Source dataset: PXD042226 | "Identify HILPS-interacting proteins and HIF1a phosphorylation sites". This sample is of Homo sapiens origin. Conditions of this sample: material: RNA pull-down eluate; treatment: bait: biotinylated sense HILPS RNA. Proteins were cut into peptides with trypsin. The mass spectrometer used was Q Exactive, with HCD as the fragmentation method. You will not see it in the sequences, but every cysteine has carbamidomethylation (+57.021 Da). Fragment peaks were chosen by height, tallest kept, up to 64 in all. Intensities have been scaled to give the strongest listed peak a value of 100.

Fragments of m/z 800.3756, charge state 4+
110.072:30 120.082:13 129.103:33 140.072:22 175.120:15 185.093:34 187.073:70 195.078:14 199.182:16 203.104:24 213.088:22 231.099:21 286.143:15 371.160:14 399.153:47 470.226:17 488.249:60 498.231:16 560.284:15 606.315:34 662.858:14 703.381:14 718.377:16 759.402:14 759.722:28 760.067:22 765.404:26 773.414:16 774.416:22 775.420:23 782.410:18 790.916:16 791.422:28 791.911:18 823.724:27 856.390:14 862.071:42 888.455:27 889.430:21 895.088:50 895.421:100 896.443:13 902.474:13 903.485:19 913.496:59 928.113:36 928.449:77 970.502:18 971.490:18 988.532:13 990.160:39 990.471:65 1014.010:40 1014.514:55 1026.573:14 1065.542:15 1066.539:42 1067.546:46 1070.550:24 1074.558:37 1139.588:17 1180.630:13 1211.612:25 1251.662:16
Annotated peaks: none
Proposed sequence: unknown